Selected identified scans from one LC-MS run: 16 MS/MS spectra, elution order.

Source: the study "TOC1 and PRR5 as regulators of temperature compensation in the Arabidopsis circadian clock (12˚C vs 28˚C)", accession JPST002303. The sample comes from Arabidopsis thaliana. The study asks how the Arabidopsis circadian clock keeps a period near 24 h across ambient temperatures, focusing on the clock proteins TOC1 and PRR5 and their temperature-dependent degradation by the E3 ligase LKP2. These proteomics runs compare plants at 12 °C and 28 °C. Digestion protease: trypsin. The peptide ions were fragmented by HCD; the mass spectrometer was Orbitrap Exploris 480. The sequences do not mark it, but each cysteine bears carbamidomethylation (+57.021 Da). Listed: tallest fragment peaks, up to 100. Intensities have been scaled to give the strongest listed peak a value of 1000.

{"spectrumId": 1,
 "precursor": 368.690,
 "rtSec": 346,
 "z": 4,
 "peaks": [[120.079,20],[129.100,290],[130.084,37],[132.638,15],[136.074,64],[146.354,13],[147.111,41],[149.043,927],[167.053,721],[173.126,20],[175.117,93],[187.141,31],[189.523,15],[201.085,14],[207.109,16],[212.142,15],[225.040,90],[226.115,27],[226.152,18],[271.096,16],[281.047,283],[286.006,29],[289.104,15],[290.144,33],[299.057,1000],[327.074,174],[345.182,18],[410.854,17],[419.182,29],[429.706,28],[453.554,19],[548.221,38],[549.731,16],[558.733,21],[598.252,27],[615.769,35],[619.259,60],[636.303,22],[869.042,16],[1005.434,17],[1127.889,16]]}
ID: LKPQEEKAEEDR (very likely)
Peak identities: 175.117: y1; 619.259: y5; 548.221: y4; 615.769: y10^2; 290.144: y2; 419.182: y3; 429.706: y7-H2O^2; 558.733: y9-NH3^2; 453.554: y11^3; 410.854: y10^3; 1005.434: y8

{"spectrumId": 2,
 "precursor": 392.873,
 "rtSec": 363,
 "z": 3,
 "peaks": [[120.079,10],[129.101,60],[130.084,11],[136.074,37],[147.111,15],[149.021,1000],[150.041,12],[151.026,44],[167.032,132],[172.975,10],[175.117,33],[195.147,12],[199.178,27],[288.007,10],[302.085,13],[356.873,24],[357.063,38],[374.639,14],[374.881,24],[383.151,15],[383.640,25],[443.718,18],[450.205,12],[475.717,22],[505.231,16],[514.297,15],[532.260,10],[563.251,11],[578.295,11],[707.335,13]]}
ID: LLNEEKQM[Oxidation]R (very likely)
Peak identities: 175.117: y1; 199.178: a2; 475.717: y7^2; 450.205: y3; 532.260: y8^2

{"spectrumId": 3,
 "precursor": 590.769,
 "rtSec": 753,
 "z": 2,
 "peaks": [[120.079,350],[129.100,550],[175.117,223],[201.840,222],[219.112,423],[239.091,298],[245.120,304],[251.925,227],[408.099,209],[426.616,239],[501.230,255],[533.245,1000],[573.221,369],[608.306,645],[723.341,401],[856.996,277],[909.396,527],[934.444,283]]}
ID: DRGEDAAGFSR (very likely)
Peak identities: 533.245: y10^2; 608.306: y6; 909.396: y9; 723.341: y7; 573.221: b5; 120.079: imm(F); 245.120: y2-NH3; 175.117: y1

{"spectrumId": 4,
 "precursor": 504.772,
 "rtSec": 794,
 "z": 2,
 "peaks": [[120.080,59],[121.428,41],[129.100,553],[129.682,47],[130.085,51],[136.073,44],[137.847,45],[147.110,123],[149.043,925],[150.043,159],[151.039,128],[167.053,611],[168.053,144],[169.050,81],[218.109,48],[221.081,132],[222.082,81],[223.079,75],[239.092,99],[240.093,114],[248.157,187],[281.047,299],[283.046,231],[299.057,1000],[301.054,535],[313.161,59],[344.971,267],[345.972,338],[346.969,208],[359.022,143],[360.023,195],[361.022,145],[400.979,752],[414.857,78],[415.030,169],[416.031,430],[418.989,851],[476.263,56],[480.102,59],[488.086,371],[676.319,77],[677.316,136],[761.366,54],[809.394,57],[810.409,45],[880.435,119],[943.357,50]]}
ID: KADFAVETK (very likely)
Peak identities: 129.100: y1-H2O; 248.157: y2; 147.110: y1; 880.435: y8; 120.080: imm(F); 809.394: y7; 476.263: y4; 761.366: b7; 130.085: y1-NH3

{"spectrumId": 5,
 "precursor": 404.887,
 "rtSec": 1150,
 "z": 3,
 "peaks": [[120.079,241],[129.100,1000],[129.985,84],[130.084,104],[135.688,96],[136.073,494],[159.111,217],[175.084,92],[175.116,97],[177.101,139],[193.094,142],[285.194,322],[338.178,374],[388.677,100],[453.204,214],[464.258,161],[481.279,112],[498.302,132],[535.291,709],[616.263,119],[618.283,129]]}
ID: KRGVGVYDYR (very likely)
Peak identities: 136.073: imm(Y); 338.178: y2; 453.204: y3; 616.263: y4; 481.279: b5-NH3; 175.116: y1

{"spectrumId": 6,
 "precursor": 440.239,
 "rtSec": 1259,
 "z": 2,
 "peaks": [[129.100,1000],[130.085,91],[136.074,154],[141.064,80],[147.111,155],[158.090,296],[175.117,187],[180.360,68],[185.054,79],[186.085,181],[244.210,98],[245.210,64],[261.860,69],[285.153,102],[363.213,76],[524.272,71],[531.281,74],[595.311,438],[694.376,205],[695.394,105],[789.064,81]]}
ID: NAVASYVR (very likely)
Peak identities: 595.311: y5; 158.090: a2; 694.376: y6; 175.117: y1; 186.085: b2; 136.074: imm(Y); 285.153: b3; 524.272: y4

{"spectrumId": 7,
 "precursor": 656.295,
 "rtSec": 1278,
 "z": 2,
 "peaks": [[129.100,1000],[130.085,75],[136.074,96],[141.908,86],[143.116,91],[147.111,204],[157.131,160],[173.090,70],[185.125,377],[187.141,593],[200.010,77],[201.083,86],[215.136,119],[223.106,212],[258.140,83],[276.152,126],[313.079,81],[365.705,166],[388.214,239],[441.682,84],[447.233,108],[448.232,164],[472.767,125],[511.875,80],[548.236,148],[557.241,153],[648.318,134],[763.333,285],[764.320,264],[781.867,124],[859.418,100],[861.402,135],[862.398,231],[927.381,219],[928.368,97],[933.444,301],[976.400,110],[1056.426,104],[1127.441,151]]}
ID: IAAEYSECPSGK (near certain)
Protein: Peptidyl-prolyl cis-trans isomerase (At1g26550, A0A178WE75)
Peak identities: 129.100: y1-H2O; 185.125: b2; 764.320: y7; 388.214: y4; 927.381: y8; 147.111: y1; 157.131: a2; 1127.441: y10; 548.236: y5; 1056.426: y9; 136.074: imm(Y); 130.085: y1-NH3

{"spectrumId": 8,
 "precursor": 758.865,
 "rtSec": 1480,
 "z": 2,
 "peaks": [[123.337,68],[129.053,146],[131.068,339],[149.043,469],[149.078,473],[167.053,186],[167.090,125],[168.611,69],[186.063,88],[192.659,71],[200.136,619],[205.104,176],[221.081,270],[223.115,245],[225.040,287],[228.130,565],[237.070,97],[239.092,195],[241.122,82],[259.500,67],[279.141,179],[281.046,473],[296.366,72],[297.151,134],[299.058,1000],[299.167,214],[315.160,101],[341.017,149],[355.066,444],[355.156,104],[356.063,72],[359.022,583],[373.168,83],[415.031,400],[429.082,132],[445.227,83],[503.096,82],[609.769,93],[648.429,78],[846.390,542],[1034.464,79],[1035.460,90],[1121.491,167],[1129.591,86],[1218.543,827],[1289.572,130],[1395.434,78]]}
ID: NIAPSSTPSAGETER (very likely)
Protein: Protein ENHANCED DISEASE RESISTANCE 4 (EDR4, Q9FHK4)
Peak identities: 1218.543: y12; 200.136: a2; 228.130: b2; 846.390: y8; 299.167: b3; 1121.491: y11; 1289.572: y13; 609.769: y12^2; 1035.460: y10 isotope; 373.168: int(PSST); 1034.464: y10

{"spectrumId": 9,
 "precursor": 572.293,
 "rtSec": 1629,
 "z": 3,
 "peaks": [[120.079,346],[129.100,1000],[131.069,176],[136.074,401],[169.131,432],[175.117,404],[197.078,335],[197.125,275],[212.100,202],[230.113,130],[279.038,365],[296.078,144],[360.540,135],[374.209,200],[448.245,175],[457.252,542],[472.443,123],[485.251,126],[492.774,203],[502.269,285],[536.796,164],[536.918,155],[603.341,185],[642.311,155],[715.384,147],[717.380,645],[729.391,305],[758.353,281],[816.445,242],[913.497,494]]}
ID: KLEEGSNVENLQAQR (very likely)
Peak identities: 175.117: y1; 729.391: y6; 502.269: y4; 758.353: b7; 374.209: y3
Probable co-eluting peptide: ASAPVNTVVER/2 at m/z 571.81, with 230.113: b3; 603.341: y5; 717.380: y6; 816.445: y7; 913.497: y8

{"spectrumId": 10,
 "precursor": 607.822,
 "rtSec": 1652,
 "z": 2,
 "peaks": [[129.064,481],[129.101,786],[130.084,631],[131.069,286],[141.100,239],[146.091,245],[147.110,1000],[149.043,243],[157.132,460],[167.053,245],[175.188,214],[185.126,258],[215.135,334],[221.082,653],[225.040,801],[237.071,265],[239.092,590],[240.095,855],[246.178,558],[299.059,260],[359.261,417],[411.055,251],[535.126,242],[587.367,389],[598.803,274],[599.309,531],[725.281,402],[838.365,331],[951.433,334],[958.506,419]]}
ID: QQENQDLLVK (near certain)
Peak identities: 147.110: y1; 240.095: b2-NH3; 129.101: y1-H2O; 130.084: y1-NH3; 246.178: y2; 958.506: y8; 359.261: y3; 725.281: b6-H2O; 587.367: y5; 951.433: b8-H2O; 838.365: b7-H2O; 598.803: prec-H2O^2

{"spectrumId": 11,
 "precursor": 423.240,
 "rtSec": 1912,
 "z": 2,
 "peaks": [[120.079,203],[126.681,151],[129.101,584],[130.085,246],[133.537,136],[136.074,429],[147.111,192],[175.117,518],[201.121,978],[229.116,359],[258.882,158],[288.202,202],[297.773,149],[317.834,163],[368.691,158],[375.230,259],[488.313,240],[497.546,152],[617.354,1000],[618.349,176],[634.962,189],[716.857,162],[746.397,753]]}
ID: VEELSLR (very likely)
Peak identities: 617.354: y5; 201.121: a2; 746.397: y6; 175.117: y1; 229.116: b2; 375.230: y3; 488.313: y4; 288.202: y2

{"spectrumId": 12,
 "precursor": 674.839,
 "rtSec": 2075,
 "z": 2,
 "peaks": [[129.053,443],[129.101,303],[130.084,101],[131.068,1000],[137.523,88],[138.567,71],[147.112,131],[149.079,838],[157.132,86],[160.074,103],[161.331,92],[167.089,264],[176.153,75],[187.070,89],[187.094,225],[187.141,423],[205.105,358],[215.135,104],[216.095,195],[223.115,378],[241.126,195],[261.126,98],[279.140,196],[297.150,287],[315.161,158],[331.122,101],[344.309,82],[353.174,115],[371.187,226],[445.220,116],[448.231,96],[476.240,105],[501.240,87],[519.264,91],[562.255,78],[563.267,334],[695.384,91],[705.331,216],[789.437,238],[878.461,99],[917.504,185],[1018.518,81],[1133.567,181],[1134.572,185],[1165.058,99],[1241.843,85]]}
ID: SQDTQLLSATER (very likely)
Peak identities: 563.267: y5; 789.437: y7; 216.095: b2; 917.504: y8; 1134.572: y10 isotope; 1133.567: y10; 476.240: y4; 331.122: b3

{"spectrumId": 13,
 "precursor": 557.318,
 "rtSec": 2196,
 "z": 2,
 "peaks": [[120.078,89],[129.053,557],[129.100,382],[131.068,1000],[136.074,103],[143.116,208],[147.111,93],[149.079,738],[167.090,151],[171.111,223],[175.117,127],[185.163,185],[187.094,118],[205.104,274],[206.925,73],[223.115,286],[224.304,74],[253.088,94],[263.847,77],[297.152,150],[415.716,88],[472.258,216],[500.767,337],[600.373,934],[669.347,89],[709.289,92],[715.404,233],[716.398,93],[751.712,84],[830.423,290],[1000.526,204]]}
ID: LGLDDPSKLR (near certain)
Peak identities: 600.373: y5; 500.767: y9^2; 830.423: y7; 715.404: y6; 171.111: b2; 472.258: y8^2; 143.116: a2; 1000.526: y9; 175.117: y1; 415.716: y7^2

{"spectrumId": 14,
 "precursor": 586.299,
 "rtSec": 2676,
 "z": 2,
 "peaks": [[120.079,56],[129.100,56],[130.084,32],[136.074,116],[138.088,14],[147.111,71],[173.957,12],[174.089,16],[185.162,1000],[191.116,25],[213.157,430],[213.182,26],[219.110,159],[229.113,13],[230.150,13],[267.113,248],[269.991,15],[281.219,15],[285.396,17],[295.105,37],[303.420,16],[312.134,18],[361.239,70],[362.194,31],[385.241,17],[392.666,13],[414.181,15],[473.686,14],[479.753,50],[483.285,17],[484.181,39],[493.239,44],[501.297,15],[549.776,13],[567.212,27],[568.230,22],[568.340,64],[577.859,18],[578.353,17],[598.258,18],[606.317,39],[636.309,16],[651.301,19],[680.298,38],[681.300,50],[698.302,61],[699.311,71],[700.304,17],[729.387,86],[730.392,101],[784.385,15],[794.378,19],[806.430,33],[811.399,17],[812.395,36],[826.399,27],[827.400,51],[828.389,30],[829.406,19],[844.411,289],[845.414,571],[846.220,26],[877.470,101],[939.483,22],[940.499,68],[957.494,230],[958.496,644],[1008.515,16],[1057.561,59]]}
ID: YMATVIMGSAK (very likely)
Protein: WD repeat-containing protein LWD2 (LWD2, Q38960)
Peak identities: 267.113: a2; 136.074: imm(Y); 877.470: y9; 147.111: y1; 129.100: y1-H2O; 493.239: y5; 606.317: y6; 295.105: b2; 806.430: y8; 130.084: y1-NH3; 362.194: y4; 1008.515: y10

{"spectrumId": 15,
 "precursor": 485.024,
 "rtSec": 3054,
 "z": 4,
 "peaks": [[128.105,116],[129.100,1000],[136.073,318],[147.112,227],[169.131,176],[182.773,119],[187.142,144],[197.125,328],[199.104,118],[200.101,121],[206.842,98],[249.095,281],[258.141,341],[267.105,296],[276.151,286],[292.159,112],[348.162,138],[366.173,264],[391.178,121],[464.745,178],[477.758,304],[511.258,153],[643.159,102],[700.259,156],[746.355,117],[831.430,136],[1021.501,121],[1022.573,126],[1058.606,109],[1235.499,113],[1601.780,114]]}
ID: EHVIKPVIPEKYLDEK (very likely)
Peak identities: 129.100: y1-H2O; 258.141: y2-H2O; 197.125: int(PV); 136.073: imm(Y); 267.105: b2; 276.151: y2; 249.095: b2-H2O; 366.173: b3; 147.112: y1; 169.131: int(PV-CO); 511.258: y8^2; 348.162: b3-H2O; 391.178: y3; 1021.501: y8; 292.159: int(KY)

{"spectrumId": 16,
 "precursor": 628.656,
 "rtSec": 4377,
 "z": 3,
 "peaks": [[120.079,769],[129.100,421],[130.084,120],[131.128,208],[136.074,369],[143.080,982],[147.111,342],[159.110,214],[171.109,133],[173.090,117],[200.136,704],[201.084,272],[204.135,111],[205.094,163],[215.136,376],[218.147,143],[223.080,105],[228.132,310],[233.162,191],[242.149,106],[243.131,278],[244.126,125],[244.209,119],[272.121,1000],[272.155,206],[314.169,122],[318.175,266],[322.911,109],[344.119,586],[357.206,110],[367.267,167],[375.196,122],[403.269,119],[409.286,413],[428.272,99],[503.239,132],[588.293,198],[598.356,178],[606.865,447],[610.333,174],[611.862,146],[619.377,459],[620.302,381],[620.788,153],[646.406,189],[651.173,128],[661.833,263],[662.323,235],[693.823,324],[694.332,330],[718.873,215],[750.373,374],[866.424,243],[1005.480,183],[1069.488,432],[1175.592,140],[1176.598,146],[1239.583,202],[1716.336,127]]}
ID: AAEILFGLGFDKEM[Oxidation]QAK (very likely)
Protein: ABC transporter F family member 1 (ABCF1, Q9FJH6)
Peak identities: 272.121: b3; 143.080: b2; 120.079: imm(F); 200.136: y2-H2O; 1069.488: y9; 129.100: y1-H2O; 620.302: y11^2; 750.373: y6; 147.111: y1; 228.132: int(GLG); 318.175: int(LFG); 1239.583: y11; 1176.598: y11-CH4SO isotope; 218.147: y2; 1175.592: y11-CH4SO; 244.126: a3; 314.169: int(AEI); 375.196: int(FGLG); 130.084: y1-NH3